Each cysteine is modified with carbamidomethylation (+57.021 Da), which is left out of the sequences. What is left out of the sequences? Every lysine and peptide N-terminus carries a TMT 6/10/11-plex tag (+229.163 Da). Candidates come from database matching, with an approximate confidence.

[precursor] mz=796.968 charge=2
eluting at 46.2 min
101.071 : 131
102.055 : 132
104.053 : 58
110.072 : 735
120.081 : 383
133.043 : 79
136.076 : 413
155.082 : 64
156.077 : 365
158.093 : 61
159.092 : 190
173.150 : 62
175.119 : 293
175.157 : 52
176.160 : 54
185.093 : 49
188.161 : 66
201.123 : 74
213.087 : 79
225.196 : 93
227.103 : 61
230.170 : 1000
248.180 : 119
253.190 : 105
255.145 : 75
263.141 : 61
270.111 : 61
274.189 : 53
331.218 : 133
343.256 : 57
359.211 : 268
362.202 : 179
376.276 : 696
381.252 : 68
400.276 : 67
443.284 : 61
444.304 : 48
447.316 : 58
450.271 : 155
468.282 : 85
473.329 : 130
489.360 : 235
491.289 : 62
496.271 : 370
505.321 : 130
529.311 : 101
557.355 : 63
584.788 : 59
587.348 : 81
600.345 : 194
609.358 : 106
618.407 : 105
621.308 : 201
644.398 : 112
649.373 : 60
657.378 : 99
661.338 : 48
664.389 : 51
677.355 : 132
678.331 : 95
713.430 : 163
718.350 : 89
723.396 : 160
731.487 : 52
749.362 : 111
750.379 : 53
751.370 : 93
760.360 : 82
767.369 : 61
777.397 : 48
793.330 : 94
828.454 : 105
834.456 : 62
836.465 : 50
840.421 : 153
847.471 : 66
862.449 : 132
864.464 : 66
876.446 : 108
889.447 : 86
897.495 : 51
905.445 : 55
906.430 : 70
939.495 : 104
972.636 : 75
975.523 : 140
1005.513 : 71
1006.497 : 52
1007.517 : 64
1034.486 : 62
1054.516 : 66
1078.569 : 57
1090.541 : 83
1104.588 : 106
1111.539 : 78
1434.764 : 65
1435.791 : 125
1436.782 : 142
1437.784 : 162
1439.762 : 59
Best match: EFDAGIIELK, probability 99%
Elemental formula: C68[13C]8H123N13[15N]2O21
Monoisotopic mass: 1591.9227 Da
Share of listed intensity explained: 31%
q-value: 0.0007
Observed mass: 1591.921 Da
Identified fragments: E immonium (102.055) | F immonium (120.081) | whole tag (230.170) | a1 (331.218) | b1 (359.211) | y1 (376.276) | y2 (489.360) | y9-NH3++ (609.358) | y3 (618.407) | b3 (621.308) | y4 (731.487) | b5 (749.362) | a6 (834.456) | b6 (862.449) | y7 (972.636) | b7 (975.523) | b8 (1104.588)
Likely interfering peptide: EHINLGCDMDFDIAGPSIR (3+, m/z 797.05): y1 (175.119) | b2 (496.271) | y5 (529.311) | y6 (600.345) | y7 (713.430) | b4 (723.396) | y8 (828.454)

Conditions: In terms of species, the sample is from Homo sapiens. Sample details: run type: fraction series; material: synovial tissue; mixed groups: rheumatoid arthritis pools and osteoarthritis pools; extract: high pH reversed-phase peptide fraction. The digesting enzyme was trypsin. Spectra were acquired by HCD fragmentation; the instrument was Q Exactive.